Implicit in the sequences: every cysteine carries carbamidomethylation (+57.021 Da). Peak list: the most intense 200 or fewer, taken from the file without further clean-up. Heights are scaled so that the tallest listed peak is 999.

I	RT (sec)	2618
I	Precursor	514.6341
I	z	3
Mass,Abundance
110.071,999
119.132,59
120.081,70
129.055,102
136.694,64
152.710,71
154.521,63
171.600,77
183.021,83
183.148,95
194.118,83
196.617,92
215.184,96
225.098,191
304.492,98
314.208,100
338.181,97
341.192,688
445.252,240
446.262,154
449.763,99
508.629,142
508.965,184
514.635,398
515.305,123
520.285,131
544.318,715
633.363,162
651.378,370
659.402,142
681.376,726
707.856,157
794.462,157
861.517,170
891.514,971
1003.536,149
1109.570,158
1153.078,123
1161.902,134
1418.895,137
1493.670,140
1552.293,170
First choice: HSILSLPIHVQAAR
Confidence in the match: firm
Mods: none | Molecular formula: C69H116N22O18 | Share of listed intensity explained: 72% | Bond coverage: 7 of 13 | Source protein: Claudin-20 (CLDN20, P56880) | Position in protein: 68-81 | Species: Homo sapiens | Measured neutral mass: 1540.880 Da | Stretches of unproven order: H1-S2, L4-L6, Q11-R14
What each peak is:
y_4: 445.252
y_5: 544.318
y_6: 681.376
y_6 2+: 341.192
y_7: 794.462
y_8: 891.514
y_8 2+: 446.262
y_12 2+: 659.402
b_2: 225.098
b_3: 338.181
b_6: 651.378
b_8: 861.517
b_5-H2O: 520.285
precursor-H2O 3+: 508.629
precursor 3+: 514.635
int SIL: 314.208
imm H: 110.071
precursor-H2O 3+ isotope: 508.965

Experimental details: The analysed material came from Homo sapiens. Proteolytic enzyme: trypsin. The technique used to fragment the peptides was HCD.